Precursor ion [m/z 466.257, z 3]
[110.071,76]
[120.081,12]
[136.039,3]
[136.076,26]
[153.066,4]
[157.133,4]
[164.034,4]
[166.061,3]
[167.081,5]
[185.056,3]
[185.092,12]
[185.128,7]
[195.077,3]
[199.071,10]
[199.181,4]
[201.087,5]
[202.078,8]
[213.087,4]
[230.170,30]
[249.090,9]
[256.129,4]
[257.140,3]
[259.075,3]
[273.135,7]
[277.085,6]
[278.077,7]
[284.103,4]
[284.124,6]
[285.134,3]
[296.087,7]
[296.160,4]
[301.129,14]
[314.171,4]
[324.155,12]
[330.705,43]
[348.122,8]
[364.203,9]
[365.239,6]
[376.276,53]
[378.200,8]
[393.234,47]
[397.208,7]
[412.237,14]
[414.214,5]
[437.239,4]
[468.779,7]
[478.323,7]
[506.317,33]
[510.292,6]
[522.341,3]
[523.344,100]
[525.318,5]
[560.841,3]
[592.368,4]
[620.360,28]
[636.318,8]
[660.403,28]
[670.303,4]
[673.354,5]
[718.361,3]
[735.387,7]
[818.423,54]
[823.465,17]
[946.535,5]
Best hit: M(+15.99)EALIYHFK(+229.16)
Confidence in the match: 99%
Mods: oxidation on M1 and a TMT 6/10/11-plex tag on K9 | Elemental formula: C63[13C]4H102N13[15N]O16S | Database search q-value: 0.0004 | Residues whose order the peaks leave open: M1-E2
Fragment matches: y_2 = 523.34, H immonium = 110.07, y_1 = 376.28, y_3(2+) = 330.71, y_2-NH3 = 506.32, cleaved tag = 230.17, y_3 = 660.40, Y immonium = 136.08, y_4 = 823.47, y_4(2+) = 412.24, int(YH) = 301.13, F immonium = 120.08, a_2 = 249.09, b_3 = 348.12, int(YH-CO) = 273.14, b_4-CH4SO = 397.21, y_5(2+) = 468.78, int(AL) = 185.13, b_3-CH4SO = 284.12, b_5-CH4SO = 510.29, b_2 = 277.09, y_6(2+) = 525.32, int(IYH) = 414.21, b_6-CH4SO = 673.35, int(EA) = 201.09, int(EAL-H2O) = 296.16, int(AL-CO) = 157.13, int(EAL) = 314.17, b_2-CH4SO = 213.09, int(HF-CO) = 257.14, int(HF) = 285.13, b_2-H2O = 259.08, y_7(2+) = 560.84

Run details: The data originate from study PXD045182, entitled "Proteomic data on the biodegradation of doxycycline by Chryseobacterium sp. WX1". The sample under study is from Chryseobacterium sp. P567. Recorded for this sample: strain: WX1; material: cells; time: 24 h; medium: doxycycline degradation medium. The digesting enzyme was trypsin. Note that the data were acquired on Orbitrap Exploris 480 with HCD fragmentation.